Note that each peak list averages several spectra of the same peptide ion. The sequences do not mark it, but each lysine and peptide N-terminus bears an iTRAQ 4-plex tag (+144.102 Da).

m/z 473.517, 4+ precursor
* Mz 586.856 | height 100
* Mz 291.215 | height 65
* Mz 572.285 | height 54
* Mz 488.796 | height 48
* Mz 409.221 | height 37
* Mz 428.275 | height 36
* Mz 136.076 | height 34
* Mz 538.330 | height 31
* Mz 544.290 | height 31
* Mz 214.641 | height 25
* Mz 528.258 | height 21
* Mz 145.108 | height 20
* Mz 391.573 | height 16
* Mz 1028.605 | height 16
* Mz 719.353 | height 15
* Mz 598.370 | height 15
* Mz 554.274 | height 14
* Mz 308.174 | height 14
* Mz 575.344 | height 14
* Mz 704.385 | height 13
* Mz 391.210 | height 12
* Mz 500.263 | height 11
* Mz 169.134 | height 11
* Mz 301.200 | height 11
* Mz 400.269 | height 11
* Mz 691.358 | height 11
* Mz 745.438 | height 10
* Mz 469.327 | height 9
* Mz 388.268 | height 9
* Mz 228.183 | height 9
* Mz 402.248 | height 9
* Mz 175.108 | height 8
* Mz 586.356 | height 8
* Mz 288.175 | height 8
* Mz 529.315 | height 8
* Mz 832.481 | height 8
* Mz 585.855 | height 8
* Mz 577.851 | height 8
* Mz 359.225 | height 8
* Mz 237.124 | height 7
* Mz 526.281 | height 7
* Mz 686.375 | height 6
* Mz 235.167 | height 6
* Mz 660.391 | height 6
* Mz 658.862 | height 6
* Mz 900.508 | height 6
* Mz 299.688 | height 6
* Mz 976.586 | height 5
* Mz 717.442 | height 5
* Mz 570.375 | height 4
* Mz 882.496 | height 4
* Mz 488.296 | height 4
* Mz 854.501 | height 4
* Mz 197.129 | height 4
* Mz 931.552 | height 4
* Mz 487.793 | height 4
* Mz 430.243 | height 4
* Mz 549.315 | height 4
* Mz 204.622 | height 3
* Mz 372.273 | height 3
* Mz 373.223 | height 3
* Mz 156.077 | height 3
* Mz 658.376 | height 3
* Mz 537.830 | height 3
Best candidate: YTYFPVKEFHK [almost certain]
Monoisotopic mass: 1890.0405 Da; Source protein: High molecular weight rhoptry protein 3 (RhopH3, Q8I395)
Fragment assignments: {"586.856": "y7++", "291.215": "y1+", "572.285": "b3+", "488.796": "y5++", "409.221": "b2+", "428.275": "y2+", "136.076": "imm Y", "538.330": "y6++", "544.290": "a3+", "214.641": "y2++", "145.108": "whole tag", "391.573": "y7+++", "719.353": "b4+", "598.370": "internal PVKE", "554.274": "b3-H2O+", "308.174": "b1+", "575.344": "y3+", "704.385": "y4+", "391.210": "b2-H2O+", "169.134": "internal PV-CO", "691.358": "a4+", "745.438": "internal PVKEF", "469.327": "internal PVK", "402.248": "internal KE", "288.175": "y3++", "577.851": "y7-H2O++", "359.225": "y6+++", "686.375": "y4-H2O+", "660.391": "y8++", "658.862": "b8++", "976.586": "y5+", "882.496": "internal PVKEFH", "197.129": "internal PV", "549.315": "internal KEF", "372.273": "internal VK"}

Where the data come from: The sample derives from Plasmodium falciparum. Peptides were fragmented with HCD.